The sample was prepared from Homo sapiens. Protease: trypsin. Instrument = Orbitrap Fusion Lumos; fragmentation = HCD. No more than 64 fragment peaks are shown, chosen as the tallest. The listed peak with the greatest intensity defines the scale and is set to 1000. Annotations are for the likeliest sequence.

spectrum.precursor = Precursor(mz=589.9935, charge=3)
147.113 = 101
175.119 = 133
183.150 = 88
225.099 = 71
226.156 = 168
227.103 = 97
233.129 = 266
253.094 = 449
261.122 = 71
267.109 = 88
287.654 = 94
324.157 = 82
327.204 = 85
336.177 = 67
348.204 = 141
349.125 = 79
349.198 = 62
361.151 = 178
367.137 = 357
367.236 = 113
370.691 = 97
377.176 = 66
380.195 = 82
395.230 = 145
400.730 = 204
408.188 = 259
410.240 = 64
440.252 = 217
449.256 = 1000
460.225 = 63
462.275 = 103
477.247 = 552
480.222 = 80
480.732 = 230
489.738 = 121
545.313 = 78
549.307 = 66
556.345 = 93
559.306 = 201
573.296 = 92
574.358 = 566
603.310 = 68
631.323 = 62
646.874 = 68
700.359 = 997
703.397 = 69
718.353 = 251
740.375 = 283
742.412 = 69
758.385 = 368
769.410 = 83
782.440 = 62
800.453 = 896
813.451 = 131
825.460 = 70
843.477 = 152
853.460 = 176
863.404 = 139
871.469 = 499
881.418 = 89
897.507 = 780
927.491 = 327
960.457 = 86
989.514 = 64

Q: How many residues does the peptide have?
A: It contains 16 residues.

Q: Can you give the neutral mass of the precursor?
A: The m/z less the proton mass (1.00728), all multiplied by 3, is 1766.959 Da.

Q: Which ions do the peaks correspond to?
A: y1 at 147.113; a2 at 183.150; PK internal at 226.156; EP internal at 227.103; HE internal at 267.109; b5^2 at 287.654; EPP internal at 324.157; PKT internal at 327.204; b6^2 at 336.177; b3 at 348.204; b7-H2O^2 at 370.691; IHE internal at 380.195; PPSL internal at 395.230; y7^2 at 400.730; y8-H2O^2 at 440.252; y8^2 at 449.256; b4 at 477.247; PPEPK internal at 549.307; y5-H2O at 556.345; y5 at 574.358; y6 at 703.397; b7-H2O at 740.375; b7 at 758.385; y7-H2O at 782.440; y7 at 800.453; a8 at 843.477; b8-H2O at 853.460; b8 at 871.469; y8 at 897.507

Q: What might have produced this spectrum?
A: PIHEPPSLPPEPKTTK
ID confidence: almost certain, 99%

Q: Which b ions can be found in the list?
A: b3, b4, b5, b6, b7 and b8.

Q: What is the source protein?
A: Bromodomain-containing protein 4 (BRD4, O60885), residues 302 to 317.

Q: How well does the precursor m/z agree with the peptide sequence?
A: We calculate m/z 589.9928, so the error is +1.1 ppm.